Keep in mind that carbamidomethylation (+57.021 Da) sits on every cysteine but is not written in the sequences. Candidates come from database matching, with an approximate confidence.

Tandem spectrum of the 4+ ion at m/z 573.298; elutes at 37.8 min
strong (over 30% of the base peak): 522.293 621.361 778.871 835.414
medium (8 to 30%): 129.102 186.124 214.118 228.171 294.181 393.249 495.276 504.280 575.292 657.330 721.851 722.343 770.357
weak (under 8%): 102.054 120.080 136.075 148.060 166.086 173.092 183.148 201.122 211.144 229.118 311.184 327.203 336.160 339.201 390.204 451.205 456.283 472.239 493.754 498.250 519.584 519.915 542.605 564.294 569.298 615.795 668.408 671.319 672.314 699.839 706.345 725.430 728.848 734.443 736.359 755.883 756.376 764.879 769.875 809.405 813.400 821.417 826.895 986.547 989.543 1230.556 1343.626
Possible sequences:
1. NVIDRKPYPDDENLVEVKF	0.99
Modified residues: none | Intensity explained: 67% | Neutral mass: 2289.163 Da | Residues whose order the peaks leave open: N1-V2, D4-Y8, P9-D11
Fragment assignments: imm E at 102.054 | imm F at 120.080 | imm Y at 136.075 | y(1)+ at 166.086 | a(2)+ at 186.124 | ID-CO internal at 201.122 | b(2)+ at 214.118 | VK internal at 228.171 | ID internal at 229.118 | y(2)+ at 294.181 | y(5)++ at 311.184 | b(3)+ at 327.203 | y(3)+ at 393.249 | VEVK internal at 456.283 | y(4)-H2O+ at 504.280 | b(13)+++ at 519.584 | b(13)+++ 13C at 519.915 | y(4)+ at 522.293 | y(5)+ at 621.361 | b(11)++ at 657.330 | b(12)++ at 721.851 | y(6)+ at 734.443 | b(13)-NH3++ at 770.357 | b(13)++ at 778.871 | b(14)-NH3++ at 826.895 | b(14)++ at 835.414 | b(8)+ at 986.547

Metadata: Conditions of this sample: run type: standard. Fragmented using HCD. Source: synthetic peptides.